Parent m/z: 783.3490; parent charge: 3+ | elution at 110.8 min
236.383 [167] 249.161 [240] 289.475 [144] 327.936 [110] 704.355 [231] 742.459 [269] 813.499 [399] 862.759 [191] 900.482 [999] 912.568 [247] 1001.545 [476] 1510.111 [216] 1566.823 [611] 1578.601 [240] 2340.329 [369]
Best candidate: YDSGC[Carbamidomethyl]GWPSFYQPVSEEAIR
Est. probability: 60%
Alternatives: other 40%
Observed mass: 2347.025 Da
Fragment ions: y6+ (704.355), y8+ (900.482)

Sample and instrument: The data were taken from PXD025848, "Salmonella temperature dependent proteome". Derived from Salmonella enterica subsp. enterica serovar Typhimurium str. 14028S. Sample details: strain: 14028s (NCTC 12023); genotype: wild type; material: whole cell lysate; treatment: growth temperature 20 °C; medium: LB medium. Digestion enzyme: trypsin. The peptides were measured on Q Exactive.